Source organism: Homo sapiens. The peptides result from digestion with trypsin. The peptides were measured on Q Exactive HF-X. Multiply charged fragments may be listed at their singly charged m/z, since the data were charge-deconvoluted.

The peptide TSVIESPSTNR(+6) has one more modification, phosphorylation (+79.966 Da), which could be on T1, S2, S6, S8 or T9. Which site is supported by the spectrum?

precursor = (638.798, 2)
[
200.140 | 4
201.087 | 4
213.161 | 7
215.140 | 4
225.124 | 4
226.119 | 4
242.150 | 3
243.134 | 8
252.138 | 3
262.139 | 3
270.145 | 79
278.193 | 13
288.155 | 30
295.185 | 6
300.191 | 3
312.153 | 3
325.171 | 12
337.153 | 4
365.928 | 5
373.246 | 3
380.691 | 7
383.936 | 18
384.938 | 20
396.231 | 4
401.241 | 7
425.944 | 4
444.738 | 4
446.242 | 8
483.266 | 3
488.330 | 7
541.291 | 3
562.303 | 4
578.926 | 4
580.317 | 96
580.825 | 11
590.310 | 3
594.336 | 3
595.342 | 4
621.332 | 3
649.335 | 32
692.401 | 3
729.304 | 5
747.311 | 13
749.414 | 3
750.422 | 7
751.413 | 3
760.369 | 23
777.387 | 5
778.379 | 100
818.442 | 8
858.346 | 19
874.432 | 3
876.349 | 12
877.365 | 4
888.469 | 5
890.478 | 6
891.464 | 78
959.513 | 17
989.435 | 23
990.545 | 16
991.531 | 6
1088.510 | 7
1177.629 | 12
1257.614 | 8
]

On the basis of y4 at 483.266 and y5 at 580.317, the site that fits is S6, not S8. ion(s): y3 at 396.231, y4 at 483.266 and y5 at 580.317 | fits: S6 | does not fit: T9. S6 fits b3 at 288.155, y6 at 747.311 and y8 at 989.435; the alternative, S2, fails to. S6 carries the modification: TSVIES(ph)PSTNR(+6).

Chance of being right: 99%
Labelled peaks: 213.161 [internal VI] | 215.140 [internal IE-CO] | 225.124 [internal IE-H2O] | 243.134 [internal IE] | 270.145 [b3-H2O] | 288.155 [b3] | 295.185 [y2] | 300.191 [internal SVI] | 325.171 [y6-H3PO4 2+] | 373.246 [a4] | 396.231 [y3] | 401.241 [b4] | 446.242 [y8-H3PO4 2+] | 483.266 [y4] | 562.303 [y5-H2O] | 580.317 [y5] | 649.335 [y6-H3PO4] | 729.304 [y6-H2O] | 747.311 [y6] | 778.379 [y7-H3PO4] | 858.346 [y7-H2O] | 876.349 [y7] | 891.464 [y8-H3PO4] | 989.435 [y8] | 990.545 [y9-H3PO4] | 1088.510 [y9]